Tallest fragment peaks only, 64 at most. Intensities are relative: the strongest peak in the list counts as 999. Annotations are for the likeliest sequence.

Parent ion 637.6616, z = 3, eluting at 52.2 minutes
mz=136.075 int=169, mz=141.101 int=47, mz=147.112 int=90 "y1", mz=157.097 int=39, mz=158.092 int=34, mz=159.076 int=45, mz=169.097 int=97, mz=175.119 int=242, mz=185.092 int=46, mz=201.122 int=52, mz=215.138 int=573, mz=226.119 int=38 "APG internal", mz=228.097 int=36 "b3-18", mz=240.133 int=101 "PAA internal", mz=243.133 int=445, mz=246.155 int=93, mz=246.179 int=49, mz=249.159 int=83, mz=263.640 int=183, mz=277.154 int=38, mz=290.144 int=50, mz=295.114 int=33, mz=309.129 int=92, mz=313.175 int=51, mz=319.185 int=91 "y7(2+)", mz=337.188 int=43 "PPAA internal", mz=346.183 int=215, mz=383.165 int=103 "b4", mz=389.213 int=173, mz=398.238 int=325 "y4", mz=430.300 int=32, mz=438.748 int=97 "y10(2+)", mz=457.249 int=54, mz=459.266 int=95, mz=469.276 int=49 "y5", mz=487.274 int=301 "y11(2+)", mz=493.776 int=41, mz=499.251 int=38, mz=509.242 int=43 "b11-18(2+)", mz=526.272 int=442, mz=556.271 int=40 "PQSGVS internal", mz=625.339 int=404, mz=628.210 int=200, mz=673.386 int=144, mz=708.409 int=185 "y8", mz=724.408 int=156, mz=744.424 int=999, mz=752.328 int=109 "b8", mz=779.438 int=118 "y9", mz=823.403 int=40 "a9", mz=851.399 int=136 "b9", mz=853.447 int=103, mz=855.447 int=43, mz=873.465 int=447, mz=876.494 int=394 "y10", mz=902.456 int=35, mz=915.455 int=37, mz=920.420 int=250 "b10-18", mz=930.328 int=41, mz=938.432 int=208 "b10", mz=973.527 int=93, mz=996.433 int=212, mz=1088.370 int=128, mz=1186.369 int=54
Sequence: GSTHPQSGVSPPAAPAAPGPK
Conf.: near certain, 99%
Lower-ranked matches: nothing close
Monoisotopic mass: 1909.9646 Da | Intensity explained: 30% | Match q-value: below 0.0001 | Taxon: Macaca mulatta | Order not fixed by the main ion series: G1-H4, P5-G8, P15-A16, P18-P20

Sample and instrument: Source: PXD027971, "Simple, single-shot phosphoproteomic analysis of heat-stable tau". Species in the dataset: Macaca mulatta and Rattus norvegicus. Conditions of this sample: material: dorsolateral prefrontal cortex; time: 7 years of age; age group: young; extract: heat-stable fraction, total lysate (unenriched). The protein sample was treated with trypsin for digestion. Instrument for these spectra: Q Exactive.